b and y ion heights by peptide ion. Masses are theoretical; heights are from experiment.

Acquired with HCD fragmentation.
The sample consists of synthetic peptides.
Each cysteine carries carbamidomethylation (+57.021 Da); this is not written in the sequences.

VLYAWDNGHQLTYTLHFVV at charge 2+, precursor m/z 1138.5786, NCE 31
(213.16, 66) = b(2)
(364.22, 4) = y(3)
(376.22, 61) = b(3)
(447.26, 29) = b(4)
(501.28, 57) = y(4)
(614.37, 7) = y(5)
(633.34, 13) = b(5)
(699.84, 12) = b(12)^2+
(715.41, 13) = y(6)
(748.37, 11) = b(6)
(764.90, 5) = y(13)^2+
(822.41, 5) = y(14)^2+
(831.90, 22) = b(14)^2+
(878.48, 10) = y(7)
(888.44, 5) = b(15)^2+
(915.45, 17) = y(15)^2+
(919.43, 6) = b(8)
(950.97, 16) = y(16)^2+
(956.97, 100) = b(16)^2+
(979.52, 17) = y(8)
(1030.50, 84) = b(17)^2+
(1032.50, 22) = y(17)^2+
(1056.49, 27) = b(9)
(1080.04, 37) = b(18)^2+
(1089.04, 6) = y(18)^2+
(1092.61, 14) = y(9)
(1184.55, 45) = b(10)
(1220.67, 8) = y(10)
(1297.63, 43) = b(11)
(1357.73, 16) = y(11)
(1398.68, 15) = b(12)
(1414.75, 16) = y(12)
(1528.79, 20) = y(13)
(1561.74, 15) = b(13)
(1643.82, 26) = y(14)
(1662.79, 23) = b(14)
(1775.88, 53) = b(15)
(1829.90, 22) = y(15)
(1900.93, 9) = y(16)

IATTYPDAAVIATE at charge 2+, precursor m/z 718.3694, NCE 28
(148.06, 42) = y(1)
(185.13, 23) = b(2)
(249.11, 100) = y(2)
(286.18, 13) = b(3)
(320.15, 20) = y(3)
(387.22, 4) = b(4)
(433.23, 10) = y(4)
(550.29, 14) = b(5)
(674.37, 2) = y(7)
(833.40, 4) = b(8)
(886.45, 22) = y(9)
(904.44, 18) = b(9)
(1003.51, 28) = b(10)
(1049.52, 3) = y(10)
(1116.59, 6) = b(11)
(1187.63, 2) = b(12)

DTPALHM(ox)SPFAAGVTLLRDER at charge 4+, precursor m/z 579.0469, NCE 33
(175.12, 15) = y(1)
(217.08, 29) = b(2)
(304.16, 100) = y(2)
(401.23, 2) = y(6)^2+
(419.19, 2) = y(3)
(451.76, 7) = y(7)^2+
(482.27, 20) = y(13)^3+
(501.29, 6) = y(8)^2+
(529.80, 39) = y(9)^2+
(560.29, 5) = y(15)^3+
(565.32, 46) = y(10)^2+
(600.84, 76) = y(11)^2+
(605.98, 22) = y(16)^3+
(632.33, 2) = b(18)^3+
(643.67, 10) = y(17)^3+
(667.35, 13) = y(18)^3+
(674.37, 29) = y(12)^2+
(699.70, 82) = y(19)^3+
(722.90, 45) = y(13)^2+
(766.41, 33) = y(14)^2+
(839.93, 24) = y(15)^2+
(908.46, 6) = y(16)^2+

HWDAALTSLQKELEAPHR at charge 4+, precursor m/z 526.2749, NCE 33
(156.59, 2) = y(2)^2+
(175.12, 19) = y(1)
(205.12, 19) = y(3)^2+
(240.64, 7) = y(4)^2+
(291.13, 1) = b(5)^2+
(312.18, 11) = y(2)
(324.15, 18) = b(2)
(347.67, 2) = b(6)^2+
(398.19, 5) = b(7)^2+
(407.56, 1) = y(10)^3+
(409.23, 68) = y(3)
(436.57, 1) = y(11)^3+
(439.17, 12) = b(3)
(470.26, 2) = y(12)^3+
(480.27, 42) = y(4)
(490.27, 16) = y(8)^2+
(510.21, 33) = b(4)
(554.30, 7) = y(9)^2+
(581.25, 100) = b(5)
(609.31, 32) = y(5)
(610.84, 11) = y(10)^2+
(654.36, 33) = y(11)^2+
(690.85, 10) = b(12)^2+
(694.33, 36) = b(6)
(704.88, 36) = y(12)^2+
(722.39, 25) = y(6)
(747.39, 3) = b(13)^2+
(761.42, 6) = y(13)^2+
(795.38, 3) = b(7)
(811.91, 2) = b(14)^2+
(851.44, 32) = y(7)
(882.41, 4) = b(8)
(979.53, 22) = y(8)
(995.49, 2) = b(9)
(1107.59, 5) = y(9)
(1123.55, 3) = b(10)

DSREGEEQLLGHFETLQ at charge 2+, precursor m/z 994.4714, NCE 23
(147.08, 6) = y(1)
(260.16, 4) = y(2)
(359.17, 2) = b(3)
(361.21, 4) = y(3)
(488.21, 2) = b(4)
(490.25, 4) = y(4)
(637.32, 9) = y(5)
(674.27, 3) = b(6)
(676.32, 10) = b(12)^2+
(749.85, 14) = b(13)^2+
(774.38, 7) = y(6)
(803.32, 5) = b(7)
(814.37, 44) = b(14)^2+
(831.40, 24) = y(7)
(864.89, 52) = b(15)^2+
(893.44, 3) = y(15)^2+
(921.44, 100) = b(16)^2+
(931.38, 6) = b(8)
(936.96, 49) = y(16)^2+
(944.48, 11) = y(8)
(1044.46, 10) = b(9)
(1057.57, 4) = y(9)
(1157.54, 23) = b(10)
(1185.63, 2) = y(10)
(1214.56, 6) = b(11)
(1314.67, 2) = y(11)
(1351.62, 7) = b(12)

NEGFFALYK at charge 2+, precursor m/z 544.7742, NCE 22
(147.11, 8) = y(1)
(244.09, 90) = b(2)
(301.11, 14) = b(3)
(310.18, 15) = y(2)
(321.19, 1) = y(5)^2+
(394.72, 2) = y(6)^2+
(423.26, 7) = y(3)
(448.18, 6) = b(4)
(487.75, 4) = y(8)^2+
(494.30, 16) = y(4)
(595.25, 1) = b(5)
(641.37, 25) = y(5)
(666.29, 1) = b(6)
(779.37, 1) = b(7)
(788.43, 12) = y(6)
(845.46, 100) = y(7)
(942.44, 1) = b(8)
(974.50, 4) = y(8)

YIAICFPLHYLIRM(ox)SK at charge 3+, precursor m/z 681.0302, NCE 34
(147.11, 64) = y(1)
(234.14, 17) = y(2)
(277.15, 79) = b(2)
(348.19, 41) = b(3)
(532.29, 21) = y(8)^2+
(537.28, 14) = y(4)
(637.36, 65) = y(10)^2+
(650.37, 12) = y(5)
(710.89, 28) = y(11)^2+
(763.45, 15) = y(6)
(790.91, 45) = y(12)^2+
(847.45, 36) = y(13)^2+
(882.97, 100) = y(14)^2+
(926.51, 26) = y(7)
(1063.57, 21) = y(8)
(1176.66, 10) = y(9)
(1273.71, 40) = y(10)

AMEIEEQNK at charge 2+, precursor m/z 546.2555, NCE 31
(147.11, 23) = y(1)
(203.08, 56) = b(2)
(261.16, 18) = y(2)
(332.13, 39) = b(3)
(389.21, 12) = y(3)
(518.26, 30) = y(4)
(647.30, 74) = y(5)
(760.38, 71) = y(6)
(889.43, 100) = y(7)

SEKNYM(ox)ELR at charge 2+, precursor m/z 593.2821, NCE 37
(175.12, 65) = y(1)
(217.08, 28) = b(2)
(288.20, 100) = y(2)
(345.18, 6) = b(3)
(417.25, 27) = y(3)
(459.22, 28) = b(4)
(485.24, 35) = y(7)^2+
(564.28, 28) = y(4)
(622.28, 8) = b(5)
(727.34, 57) = y(5)
(841.39, 96) = y(6)
(969.48, 22) = y(7)

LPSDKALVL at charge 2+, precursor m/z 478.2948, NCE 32
(132.10, 33) = y(1)
(211.14, 13) = b(2)
(231.17, 21) = y(2)
(298.18, 2) = b(3)
(306.67, 8) = b(6)^2+
(344.25, 1) = y(3)
(363.21, 5) = b(7)^2+
(412.75, 4) = b(8)^2+
(413.20, 2) = b(4)
(421.75, 100) = y(8)^2+
(541.30, 5) = b(5)
(543.39, 4) = y(5)
(612.34, 54) = b(6)
(658.41, 7) = y(6)
(725.42, 22) = b(7)
(745.45, 27) = y(7)
(824.49, 11) = b(8)
(842.50, 17) = y(8)

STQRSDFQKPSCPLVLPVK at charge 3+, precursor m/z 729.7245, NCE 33
(147.11, 40) = y(1)
(189.09, 5) = b(2)
(246.18, 9) = y(2)
(343.23, 75) = y(3)
(456.32, 30) = y(4)
(463.28, 7) = y(8)^2+
(539.77, 6) = b(9)^2+
(555.32, 16) = y(10)^2+
(588.29, 13) = b(10)^2+
(675.31, 54) = b(6)
(711.83, 20) = b(12)^2+
(765.52, 28) = y(7)
(816.89, 23) = b(14)^2+
(822.37, 45) = b(7)
(866.43, 36) = b(15)^2+
(922.97, 22) = b(16)^2+
(925.55, 11) = y(8)
(950.43, 100) = b(8)
(971.50, 5) = b(17)^2+
(1012.59, 18) = y(9)
(1078.53, 59) = b(9)
(1109.64, 73) = y(10)

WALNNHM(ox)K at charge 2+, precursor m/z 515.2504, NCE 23
(147.11, 8) = y(1)
(258.12, 76) = b(2)
(294.15, 24) = y(2)
(371.21, 16) = b(3)
(386.69, 46) = y(6)^2+
(422.21, 39) = y(7)^2+
(431.21, 7) = y(3)
(442.20, 1) = b(7)^2+
(485.25, 4) = b(4)
(545.25, 12) = y(4)
(599.29, 2) = b(5)
(659.29, 44) = y(5)
(736.35, 17) = b(6)
(772.38, 100) = y(6)
(843.41, 45) = y(7)
(883.39, 7) = b(7)